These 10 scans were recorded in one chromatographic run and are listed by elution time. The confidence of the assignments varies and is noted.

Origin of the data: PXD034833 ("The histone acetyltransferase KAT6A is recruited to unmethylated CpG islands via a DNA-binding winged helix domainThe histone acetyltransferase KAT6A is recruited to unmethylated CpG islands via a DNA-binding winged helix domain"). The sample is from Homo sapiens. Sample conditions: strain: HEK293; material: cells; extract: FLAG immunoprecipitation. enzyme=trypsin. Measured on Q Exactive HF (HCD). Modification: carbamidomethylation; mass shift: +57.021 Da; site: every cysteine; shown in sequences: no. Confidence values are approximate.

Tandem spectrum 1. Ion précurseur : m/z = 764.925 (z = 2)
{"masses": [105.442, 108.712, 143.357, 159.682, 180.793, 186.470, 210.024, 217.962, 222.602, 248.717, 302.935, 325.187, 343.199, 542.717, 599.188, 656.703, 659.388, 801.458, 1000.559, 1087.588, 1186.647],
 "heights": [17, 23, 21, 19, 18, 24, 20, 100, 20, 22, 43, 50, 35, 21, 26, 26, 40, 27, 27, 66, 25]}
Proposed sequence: ALSAVSAQAAAAQKNK - probable
Matched intensity: 40%
Bonds covered: 5 of 15
From protein: Transcription initiation factor TFIID subunit 4 (TAF4, O00268)
Protein positions: 804-819
Organism: Homo sapiens
Assigned peaks: b(4)-H2O = 325.187; b(4) = 343.199; y(6) = 659.388; y(8) = 801.458; y(10) = 1000.559; y(11) = 1087.588; y(12) = 1186.647

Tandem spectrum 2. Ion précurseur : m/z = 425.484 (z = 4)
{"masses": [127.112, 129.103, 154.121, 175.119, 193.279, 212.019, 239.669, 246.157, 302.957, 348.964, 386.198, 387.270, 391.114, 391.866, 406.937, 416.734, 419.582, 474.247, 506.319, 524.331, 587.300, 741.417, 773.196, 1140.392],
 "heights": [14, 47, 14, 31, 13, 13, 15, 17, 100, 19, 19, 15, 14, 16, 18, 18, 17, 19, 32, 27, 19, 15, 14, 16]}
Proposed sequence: KIVANPEDTRSLEAR - probable
Matched intensity: 22%
Bonds covered: 5 of 14
From protein: Small ribosomal subunit protein uS15m (MRPS15, P82914)
Protein positions: 114-128
Organism: Homo sapiens
Assigned peaks: y(1) = 175.119; y(2) = 246.157; y(10)(3+) = 391.866; y(7)(2+) = 416.734; y(8)(2+) = 474.247; y(10)(2+) = 587.300

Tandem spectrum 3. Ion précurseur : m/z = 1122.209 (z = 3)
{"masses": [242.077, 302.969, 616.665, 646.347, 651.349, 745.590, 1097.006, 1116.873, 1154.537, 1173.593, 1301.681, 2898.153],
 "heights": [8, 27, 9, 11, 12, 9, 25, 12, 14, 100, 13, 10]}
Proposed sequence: SVSHENKEQDSYSVESEKKPEVMAPVSSTR - possible
Assigned peaks: y(6) = 646.347; y(12)(2+) = 651.349; y(21)-H2O(2+) = 1154.537; y(11) = 1173.593; y(12) = 1301.681

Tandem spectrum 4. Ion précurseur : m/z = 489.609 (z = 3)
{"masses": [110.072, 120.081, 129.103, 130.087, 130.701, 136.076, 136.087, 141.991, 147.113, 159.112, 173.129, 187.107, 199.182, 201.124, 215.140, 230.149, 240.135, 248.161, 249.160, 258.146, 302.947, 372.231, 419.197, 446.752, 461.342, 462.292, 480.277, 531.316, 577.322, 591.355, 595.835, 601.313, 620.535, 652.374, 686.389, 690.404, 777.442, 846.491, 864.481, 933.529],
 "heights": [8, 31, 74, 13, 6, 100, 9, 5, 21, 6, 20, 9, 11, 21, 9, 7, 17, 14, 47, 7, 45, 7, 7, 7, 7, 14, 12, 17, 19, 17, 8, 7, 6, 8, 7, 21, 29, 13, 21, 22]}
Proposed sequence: YLEKSGVLDTLTK - confident
Matched intensity: 59%
Bonds covered: 10 of 12
From protein: c-Myc-binding protein (MYCBP, Q99417)
Protein positions: 17-29
Organism: Homo sapiens
Assigned peaks: y(1)-H2O = 129.103; y(1)-NH3 = 130.087; immonium Y = 136.076; y(1) = 147.113; int. TL = 215.140; y(2)-H2O = 230.149; int. EK-H2O = 240.135; y(2) = 248.161; a(2) = 249.160; int. EK = 258.146; y(4) = 462.292; y(10)(2+) = 531.316; y(5) = 577.322; y(11)(2+) = 595.835; y(12)(2+) = 652.374; y(6) = 690.404; y(8) = 846.491; y(9) = 933.529

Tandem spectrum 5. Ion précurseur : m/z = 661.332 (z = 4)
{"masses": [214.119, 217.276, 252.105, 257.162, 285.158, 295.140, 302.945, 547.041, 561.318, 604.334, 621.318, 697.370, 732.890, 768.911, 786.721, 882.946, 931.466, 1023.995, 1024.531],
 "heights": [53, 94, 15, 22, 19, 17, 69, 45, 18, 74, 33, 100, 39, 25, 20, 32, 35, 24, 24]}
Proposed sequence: AAAAPGASPSPGGDAAWSEAGPGPRPLAR - probable
Matched intensity: 56%
Bonds covered: 7 of 28
From protein: DNA mismatch repair protein Msh6 (MSH6, P52701)
Protein positions: 34-62
Organism: Homo sapiens
Assigned peaks: b(3) = 214.119; a(4) = 257.162; b(4) = 285.158; y(12)(2+) = 604.334; y(19)(3+) = 621.318; y(13)(2+) = 697.370; y(14)(2+) = 732.890; y(25)(3+) = 786.721; y(18)(2+) = 882.946; y(19)(2+) = 931.466

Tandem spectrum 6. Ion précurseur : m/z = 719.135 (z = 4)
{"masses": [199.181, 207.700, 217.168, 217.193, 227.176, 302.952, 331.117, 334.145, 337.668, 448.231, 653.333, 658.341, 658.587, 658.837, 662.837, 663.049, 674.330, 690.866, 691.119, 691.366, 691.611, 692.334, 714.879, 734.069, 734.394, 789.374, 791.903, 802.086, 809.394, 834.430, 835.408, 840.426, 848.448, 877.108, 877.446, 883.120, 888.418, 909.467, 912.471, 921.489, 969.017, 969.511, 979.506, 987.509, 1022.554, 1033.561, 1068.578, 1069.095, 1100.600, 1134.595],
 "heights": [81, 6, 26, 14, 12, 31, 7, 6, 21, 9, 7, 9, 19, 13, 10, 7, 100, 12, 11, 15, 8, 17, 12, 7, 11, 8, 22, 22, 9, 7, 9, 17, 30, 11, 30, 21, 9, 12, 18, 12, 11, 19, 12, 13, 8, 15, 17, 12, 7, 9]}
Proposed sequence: LIQDHMAKLQLNLRPVDVDPECLR - confident
Matched intensity: 61%
Bonds covered: 13 of 23
From protein: Histone acetyltransferase KAT6A (KAT6A, Q92794)
Protein positions: 752-775
Organism: Homo sapiens
Assigned peaks: a(2) = 199.181; b(2) = 227.176; y(5)(2+) = 337.668; y(3) = 448.231; y(5) = 674.330; y(23)(4+) = 690.866; y(23)(4+) 13C = 691.119; y(23)(4+) 13C2 = 691.366; y(23)(4+) 13C3 = 691.611; p-NH3(4+) = 714.879; b(19)(3+) = 734.069; y(13)(2+) = 791.903; y(20)(3+) = 802.086; b(7) = 809.394; y(21)(3+) = 840.426; y(14)(2+) = 848.448; y(22)(3+) = 883.120; y(7) = 888.418; y(15)(2+) = 912.471; y(16)(2+) = 969.017; y(16)(2+) 13C = 969.511; b(9)-NH3 = 1033.561; y(18)(2+) = 1068.578; b(19)(2+) = 1100.600

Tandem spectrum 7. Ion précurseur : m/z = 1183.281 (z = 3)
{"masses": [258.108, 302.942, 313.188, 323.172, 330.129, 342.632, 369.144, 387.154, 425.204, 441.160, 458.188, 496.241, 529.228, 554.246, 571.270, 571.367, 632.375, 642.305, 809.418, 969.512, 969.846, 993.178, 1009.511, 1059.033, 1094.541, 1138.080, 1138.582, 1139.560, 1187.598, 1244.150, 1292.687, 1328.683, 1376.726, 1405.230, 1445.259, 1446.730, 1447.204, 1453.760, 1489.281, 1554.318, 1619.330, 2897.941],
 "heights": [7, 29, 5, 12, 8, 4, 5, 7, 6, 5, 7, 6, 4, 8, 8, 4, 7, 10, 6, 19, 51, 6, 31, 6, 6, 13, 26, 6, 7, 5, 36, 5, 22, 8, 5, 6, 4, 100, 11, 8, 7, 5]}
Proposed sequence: LAQEEAPGPAPLVSAVPMATPAPAARAPAEEEVGPR - probable
Matched intensity: 64%
Bonds covered: 12 of 35
From protein: Calmodulin-regulated spectrin-associated protein 3 (CAMSAP3, Q9P1Y5)
Protein positions: 938-973
Organism: Homo sapiens
Assigned peaks: int. QE = 258.108; b(3) = 313.188; int. APGP = 323.172; int. EEA = 330.129; b(4)-NH3 = 425.204; int. AQEE = 458.188; b(5)-NH3 = 554.246; b(5) = 571.270; b(6) = 642.305; y(16)(2+) = 809.418; y(20)(2+) = 1009.511; y(21)(2+) = 1059.033; y(23)(2+) = 1138.080; y(23)(2+) 13C = 1138.582; y(24)(2+) = 1187.598; y(25)(2+) = 1244.150; y(26)(2+) = 1292.687; y(28)(2+) = 1376.726; y(29)(2+) = 1405.230; y(30)-NH3(2+) = 1445.259; y(30)(2+) = 1453.760; y(31)(2+) = 1489.281

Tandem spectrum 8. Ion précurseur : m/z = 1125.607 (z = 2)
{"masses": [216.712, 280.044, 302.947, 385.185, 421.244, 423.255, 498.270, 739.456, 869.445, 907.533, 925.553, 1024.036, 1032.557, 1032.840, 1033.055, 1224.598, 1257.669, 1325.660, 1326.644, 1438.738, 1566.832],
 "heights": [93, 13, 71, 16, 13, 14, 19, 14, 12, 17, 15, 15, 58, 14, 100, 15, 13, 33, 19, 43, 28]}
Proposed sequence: SVPTWLKLTSDDVKEQIYK - probable
Matched intensity: 62%
Bonds covered: 7 of 18
From protein: Small ribosomal subunit protein uS15 (RPS13, P62277)
Protein positions: 21-39
Organism: Homo sapiens
Assigned peaks: int. PTW = 385.185; y(3) = 423.255; int. PTWL = 498.270; y(7) = 907.533; b(8) = 925.553; y(17)-NH3(2+) = 1024.036; y(17)(2+) = 1032.557; y(17)(2+) 13C = 1033.055; y(10) = 1224.598; y(11) = 1325.660; b(12)-NH3 = 1326.644; y(12) = 1438.738; y(13) = 1566.832

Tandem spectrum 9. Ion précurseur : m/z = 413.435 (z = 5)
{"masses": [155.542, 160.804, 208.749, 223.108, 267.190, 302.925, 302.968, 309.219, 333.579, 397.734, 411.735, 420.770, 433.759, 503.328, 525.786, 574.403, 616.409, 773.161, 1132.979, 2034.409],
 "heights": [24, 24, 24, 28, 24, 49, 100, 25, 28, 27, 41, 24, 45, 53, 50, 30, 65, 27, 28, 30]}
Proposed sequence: KGYGRFLIDFSYLLSKR - probable
Matched intensity: 34%
Bonds covered: 5 of 16
From protein: Histone acetyltransferase KAT6A (KAT6A, Q92794)
Protein positions: 656-672
Organism: Homo sapiens
Assigned peaks: b(7)(2+) = 411.735; y(7)(2+) = 433.759; y(4) = 503.328; b(9)(2+) = 525.786; y(5) = 616.409

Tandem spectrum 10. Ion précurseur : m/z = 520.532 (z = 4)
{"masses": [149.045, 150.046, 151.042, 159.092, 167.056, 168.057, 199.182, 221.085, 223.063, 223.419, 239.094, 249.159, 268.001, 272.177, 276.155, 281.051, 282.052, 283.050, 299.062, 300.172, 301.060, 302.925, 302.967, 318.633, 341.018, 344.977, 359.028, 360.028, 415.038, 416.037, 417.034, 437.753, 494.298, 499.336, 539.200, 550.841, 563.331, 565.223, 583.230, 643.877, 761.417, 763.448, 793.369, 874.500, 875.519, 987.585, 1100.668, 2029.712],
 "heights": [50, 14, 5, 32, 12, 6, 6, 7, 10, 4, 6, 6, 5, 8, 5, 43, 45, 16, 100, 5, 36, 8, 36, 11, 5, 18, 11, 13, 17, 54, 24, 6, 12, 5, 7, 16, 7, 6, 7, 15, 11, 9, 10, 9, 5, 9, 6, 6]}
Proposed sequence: CPHSTPLWLLLSRLEEK - probable
Matched intensity: 19%
Bonds covered: 7 of 16
From protein: Pre-mRNA-processing factor 6 (PRPF6, O94906)
Protein positions: 739-755
Organism: Homo sapiens
Assigned peaks: immonium W = 159.092; y(2) = 276.155; y(7)(2+) = 437.753; y(8)(2+) = 494.298; y(9)(2+) = 550.841; b(5)-H2O = 565.223; b(5) = 583.230; y(10)(2+) = 643.877; y(6) = 761.417; b(7) = 793.369; y(7) = 874.500; y(8) = 987.585; y(9) = 1100.668